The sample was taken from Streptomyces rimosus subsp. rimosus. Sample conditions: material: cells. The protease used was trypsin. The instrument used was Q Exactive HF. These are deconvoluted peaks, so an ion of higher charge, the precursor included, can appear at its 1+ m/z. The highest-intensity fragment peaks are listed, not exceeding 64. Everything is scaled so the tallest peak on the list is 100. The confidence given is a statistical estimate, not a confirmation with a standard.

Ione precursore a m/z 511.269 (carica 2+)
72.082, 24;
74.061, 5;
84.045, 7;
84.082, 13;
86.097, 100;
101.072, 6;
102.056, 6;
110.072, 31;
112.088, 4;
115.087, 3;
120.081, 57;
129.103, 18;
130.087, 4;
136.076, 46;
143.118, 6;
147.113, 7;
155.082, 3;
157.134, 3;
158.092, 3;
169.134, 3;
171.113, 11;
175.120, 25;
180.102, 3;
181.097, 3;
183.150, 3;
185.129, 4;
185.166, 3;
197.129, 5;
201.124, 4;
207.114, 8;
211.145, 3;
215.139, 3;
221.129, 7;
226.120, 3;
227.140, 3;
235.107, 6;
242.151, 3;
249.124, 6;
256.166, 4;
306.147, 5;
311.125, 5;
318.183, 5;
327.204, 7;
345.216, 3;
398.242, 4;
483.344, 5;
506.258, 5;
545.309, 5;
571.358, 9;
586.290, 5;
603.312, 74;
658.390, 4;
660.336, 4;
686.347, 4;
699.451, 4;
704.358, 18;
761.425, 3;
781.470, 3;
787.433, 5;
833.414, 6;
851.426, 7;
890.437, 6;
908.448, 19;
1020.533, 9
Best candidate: LGFTPTTER [99%]
Bond coverage: 6 of 8 | Taxon: Streptomyces rimosus | Measured neutral mass: 1020.523 Da | Order not fixed by the main ion series: T6-E8
Ions assigned:
imm. L/I: 86.097
y5: 603.312
imm. F: 120.081
y1: 175.120
y8: 908.448
y6: 704.358
b2: 171.113
y7: 851.426
FT-CO internal: 221.129
imm. E-H2O: 84.045
FT internal: 249.124
y7-H2O: 833.414
a2: 143.118
imm. E: 102.056
y8-H2O: 890.437
imm. T: 74.061
y4: 506.258
b3: 318.183
GFT internal: 306.147
y5-NH3: 586.290
imm. R-NH3: 112.088
y6-H2O: 686.347
y1-NH3: 158.092